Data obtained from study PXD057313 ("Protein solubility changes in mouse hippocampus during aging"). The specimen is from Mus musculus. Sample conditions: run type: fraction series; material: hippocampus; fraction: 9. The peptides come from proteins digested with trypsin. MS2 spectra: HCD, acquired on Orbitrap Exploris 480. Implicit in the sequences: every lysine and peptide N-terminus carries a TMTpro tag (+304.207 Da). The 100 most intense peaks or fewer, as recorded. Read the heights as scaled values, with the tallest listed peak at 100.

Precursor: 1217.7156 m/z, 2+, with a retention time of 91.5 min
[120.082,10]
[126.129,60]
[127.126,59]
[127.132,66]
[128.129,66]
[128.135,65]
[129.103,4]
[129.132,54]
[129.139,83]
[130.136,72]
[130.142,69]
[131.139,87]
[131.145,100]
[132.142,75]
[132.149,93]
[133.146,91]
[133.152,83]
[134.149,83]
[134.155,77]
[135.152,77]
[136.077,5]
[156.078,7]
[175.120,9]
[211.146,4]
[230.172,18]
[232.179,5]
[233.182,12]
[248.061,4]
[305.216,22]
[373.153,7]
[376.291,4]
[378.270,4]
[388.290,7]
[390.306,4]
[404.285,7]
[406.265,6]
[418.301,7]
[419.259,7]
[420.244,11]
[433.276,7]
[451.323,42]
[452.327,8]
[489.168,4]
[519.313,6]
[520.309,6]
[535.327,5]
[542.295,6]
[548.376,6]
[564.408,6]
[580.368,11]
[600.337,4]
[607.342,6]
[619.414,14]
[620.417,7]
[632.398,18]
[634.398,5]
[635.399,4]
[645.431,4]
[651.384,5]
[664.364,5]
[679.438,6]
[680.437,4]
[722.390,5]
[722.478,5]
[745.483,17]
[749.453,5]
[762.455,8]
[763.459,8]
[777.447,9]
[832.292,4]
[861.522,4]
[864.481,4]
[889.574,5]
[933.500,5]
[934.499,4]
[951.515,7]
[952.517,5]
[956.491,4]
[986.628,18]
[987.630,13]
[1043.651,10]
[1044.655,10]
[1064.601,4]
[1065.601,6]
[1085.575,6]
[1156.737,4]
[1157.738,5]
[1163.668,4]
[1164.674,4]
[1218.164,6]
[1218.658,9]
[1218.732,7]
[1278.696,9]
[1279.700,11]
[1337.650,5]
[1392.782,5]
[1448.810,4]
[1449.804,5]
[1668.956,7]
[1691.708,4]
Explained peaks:
* 451.323 = y1 +K
* 580.368 = y2 +E
* 679.438 = y3 +V
* 889.574 = y5 +PL
* 986.628 = y6 +P
* 1043.651 = y7 +G
* 1156.737 = y8 +L
* 419.259 = b1 +N
* 520.309 = b2 +T
* 607.342 = b3 +S
* 664.364 = b4 +G
* 777.447 = b5 +L
* 864.481 = b6 +S
* 951.515 = b7 +S
* 1064.601 = b8 +L
* 1163.668 = b9 +V
* 1278.696 = b10 +D
* 1448.810 = b12 +LG
* 933.500 = b7-H2O
* 749.453 = a5
* 305.216 = tag ion
* 126.129 = reporter
* 127.126 = reporter
* 127.132 = reporter
* 128.129 = reporter
* 128.135 = reporter
* 129.132 = reporter
* 129.139 = reporter
* 130.136 = reporter
* 130.142 = reporter
* 131.139 = reporter
* 131.145 = reporter
* 132.142 = reporter
* 132.149 = reporter
* 133.146 = reporter
* 133.152 = reporter
* 134.149 = reporter
* 134.155 = reporter
* 135.152 = reporter
* 452.327 = y1 M+1
* 680.437 = y3 M+1
* 934.499 = b7-H2O M+1
* 952.517 = b7 M+1
* 987.630 = y6 M+1
* 1044.655 = y7 M+1
* 1065.601 = b8 M+1
* 1157.738 = y8 M+1
* 1164.674 = b9 M+1
* 1279.700 = b10 M+1
* 1449.804 = b12 M+1
Top candidate: NTSGLSSLVDLGPPLVEK (very high)
Elemental formula: C96[13C]14H186N22[15N]4O34 | Error: +7.8 ppm | Backbone bonds with an ion: 16 of 17 | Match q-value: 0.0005 | Order taken from the database: P14-L15